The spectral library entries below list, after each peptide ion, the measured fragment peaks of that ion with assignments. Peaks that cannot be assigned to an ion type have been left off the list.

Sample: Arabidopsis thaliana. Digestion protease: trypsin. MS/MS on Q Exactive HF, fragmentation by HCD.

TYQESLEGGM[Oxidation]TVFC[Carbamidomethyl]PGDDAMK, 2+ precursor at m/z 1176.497
101.071   106 <imm(Q)>; 147.113   62 <y1>; 237.123   129 <a2>; 258.108   174 <internal QE>; 265.118   87 <b2>;
278.153   68 <y2>; 292.129   69 <internal YQ>; 327.129   45 <internal QES-H2O>; 345.141   68 <internal QES>; 349.190   81 <y3>;
385.136   38 <internal PGDD>; 393.177   143 <b3>; 421.171   57 <internal YQE>; 464.218   113 <y4>; 522.219   119 <b4>;
579.244   39 <y5>; 591.242   86 <b5-H2O>; 609.252   78 <b5>; 636.266   59 <y6>; 704.325   120 <b6-H2O>;
715.308   44 <y7-H2O>; 722.335   56 <b6>; 733.319   1000 <y7>; 833.369   70 <b7-H2O>; 851.378   79 <b7>;
876.326   42 <y8-NH3>; 893.349   396 <y8>; 1040.418   424 <y9>; 1139.486   96 <y10>; 1240.534   115 <y11>;
1294.566   42 <b12-H2O>; 1437.616   76 <y14-CH4SO>; 1444.592   65 <y13>; 1501.614   212 <y14>; 1566.662   38 <y15-CH4SO>;
1630.656   102 <y15>; 1830.784   39 <y17>
Probability: 99%